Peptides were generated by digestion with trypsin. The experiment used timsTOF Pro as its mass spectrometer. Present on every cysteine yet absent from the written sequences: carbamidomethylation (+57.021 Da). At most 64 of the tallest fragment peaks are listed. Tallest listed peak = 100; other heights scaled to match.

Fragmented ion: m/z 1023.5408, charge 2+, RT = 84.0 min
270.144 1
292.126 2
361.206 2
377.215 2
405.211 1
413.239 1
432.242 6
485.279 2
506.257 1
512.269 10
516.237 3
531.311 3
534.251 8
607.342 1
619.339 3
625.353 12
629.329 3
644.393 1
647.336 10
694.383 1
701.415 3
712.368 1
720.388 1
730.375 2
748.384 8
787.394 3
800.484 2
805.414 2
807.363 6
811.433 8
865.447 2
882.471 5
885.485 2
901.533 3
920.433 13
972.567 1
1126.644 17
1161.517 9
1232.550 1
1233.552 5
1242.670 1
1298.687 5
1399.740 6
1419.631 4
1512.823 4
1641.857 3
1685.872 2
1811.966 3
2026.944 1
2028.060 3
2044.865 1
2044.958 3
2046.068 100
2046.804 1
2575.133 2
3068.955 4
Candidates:
* SFGLEITGDPGATVGLVAVDK, 99%
Mods: none | Elemental formula: C91H148N22O31 | Calculated mass: 2045.0681 Da | Error: -0.5 ppm | Share of listed intensity explained: 71% | Cleavages seen: 16 of 20 | Neutral mass: 2045.067 Da
Fragment matches: {"292.126": "b(3)", "361.206": "y(3)", "377.215": "a(4)", "405.211": "b(4)", "413.239": "internal GLEI", "432.242": "y(4)", "506.257": "a(5)", "516.237": "b(5)-H2O", "531.311": "y(5)", "534.251": "b(5)", "619.339": "a(6)", "629.329": "b(6)-H2O", "644.393": "y(6)", "647.336": "b(6)", "701.415": "y(7)", "720.388": "a(7)", "730.375": "b(7)-H2O", "748.384": "b(7)", "787.394": "b(8)-H2O", "800.484": "y(8)", "805.414": "b(8)", "901.533": "y(9)", "920.433": "b(9)", "972.567": "y(10)", "1126.644": "y(12)", "1298.687": "y(14)", "1399.740": "y(15)", "1512.823": "y(16)", "1641.857": "y(17)", "1685.872": "b(18)", "1811.966": "y(19)", "2046.068": "p"}